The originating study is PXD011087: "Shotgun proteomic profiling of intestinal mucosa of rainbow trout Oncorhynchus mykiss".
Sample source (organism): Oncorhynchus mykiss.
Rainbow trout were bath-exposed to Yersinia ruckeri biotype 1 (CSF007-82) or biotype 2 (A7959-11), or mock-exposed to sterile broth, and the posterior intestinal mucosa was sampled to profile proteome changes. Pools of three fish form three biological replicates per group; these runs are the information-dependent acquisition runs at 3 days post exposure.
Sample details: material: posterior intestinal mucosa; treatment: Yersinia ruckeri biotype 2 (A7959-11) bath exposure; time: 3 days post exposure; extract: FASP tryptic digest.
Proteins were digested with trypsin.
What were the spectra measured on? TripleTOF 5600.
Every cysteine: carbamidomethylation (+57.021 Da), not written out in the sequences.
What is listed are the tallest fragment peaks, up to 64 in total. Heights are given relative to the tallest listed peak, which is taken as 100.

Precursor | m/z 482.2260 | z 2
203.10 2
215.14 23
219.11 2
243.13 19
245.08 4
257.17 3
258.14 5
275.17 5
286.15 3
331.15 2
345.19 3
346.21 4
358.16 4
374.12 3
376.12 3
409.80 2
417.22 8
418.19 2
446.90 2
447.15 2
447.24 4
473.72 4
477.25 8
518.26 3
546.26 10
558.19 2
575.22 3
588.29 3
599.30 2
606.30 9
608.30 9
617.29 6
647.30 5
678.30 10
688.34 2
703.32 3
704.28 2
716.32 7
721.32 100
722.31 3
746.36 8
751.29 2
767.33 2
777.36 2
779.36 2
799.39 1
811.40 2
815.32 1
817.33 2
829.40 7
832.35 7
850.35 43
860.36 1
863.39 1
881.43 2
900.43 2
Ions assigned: 275.17 (y_2); 346.21 (y_3); 477.25 (y_4); 606.30 (y_5); 721.32 (y_6); 850.35 (y_7); 243.13 (b_2); 358.16 (b_3); 817.33 (b_7); 258.14 (y_2-NH3); 588.29 (y_5-H2O); 703.32 (y_6-H2O); 704.28 (y_6-NH3); 832.35 (y_7-H2O); 215.14 (a_2); 473.72 (p-NH3^2+); 245.08 (internal-ED); 447.15 (internal-DEMA)
Peptide matches: {"LEDEMAQK": "99%"}
Matched intensity: 64%
Bond coverage: 7 of 7
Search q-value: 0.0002